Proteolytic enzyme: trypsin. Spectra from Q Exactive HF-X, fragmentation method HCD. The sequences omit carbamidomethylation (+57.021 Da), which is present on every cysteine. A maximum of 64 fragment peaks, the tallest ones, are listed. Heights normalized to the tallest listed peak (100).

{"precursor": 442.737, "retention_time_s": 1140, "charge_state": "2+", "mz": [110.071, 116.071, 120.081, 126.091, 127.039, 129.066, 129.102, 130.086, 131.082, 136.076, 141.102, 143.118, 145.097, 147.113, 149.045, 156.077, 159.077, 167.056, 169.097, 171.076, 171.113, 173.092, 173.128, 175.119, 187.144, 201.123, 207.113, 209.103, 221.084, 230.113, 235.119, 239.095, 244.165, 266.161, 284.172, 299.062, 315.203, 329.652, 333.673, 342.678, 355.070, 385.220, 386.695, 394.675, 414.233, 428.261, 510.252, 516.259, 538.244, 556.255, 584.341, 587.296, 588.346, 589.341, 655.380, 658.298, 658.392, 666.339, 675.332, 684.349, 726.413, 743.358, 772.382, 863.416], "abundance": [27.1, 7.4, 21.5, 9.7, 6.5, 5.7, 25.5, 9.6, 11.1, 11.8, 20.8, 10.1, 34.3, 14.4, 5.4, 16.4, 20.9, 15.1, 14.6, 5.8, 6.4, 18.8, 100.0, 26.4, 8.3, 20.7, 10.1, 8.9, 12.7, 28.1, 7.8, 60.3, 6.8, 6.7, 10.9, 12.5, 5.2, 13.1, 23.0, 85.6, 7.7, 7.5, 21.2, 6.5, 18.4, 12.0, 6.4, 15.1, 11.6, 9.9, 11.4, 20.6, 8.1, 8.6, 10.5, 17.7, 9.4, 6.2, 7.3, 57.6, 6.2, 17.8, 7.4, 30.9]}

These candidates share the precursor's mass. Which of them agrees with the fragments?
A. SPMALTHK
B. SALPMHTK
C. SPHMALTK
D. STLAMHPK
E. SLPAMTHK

E
b and y ions that find a matching peak: 3 for A, 4 for B, 1 for C, 2 for D and 8 for E.

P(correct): 99%
Explained peaks:
- a2, 173.128
- y6++, 342.678
- y6, 684.349
- immonium H, 110.071
- y1-H2O, 129.102
- y6-H2O++, 333.673
- b2, 201.123
- y5, 587.296
- y4, 516.259
- y1, 147.113
- int PAMTH, 538.244
- y2, 284.172
- y1-NH3, 130.086
- y3, 385.220
- y2-H2O, 266.161
- y6-H2O, 666.339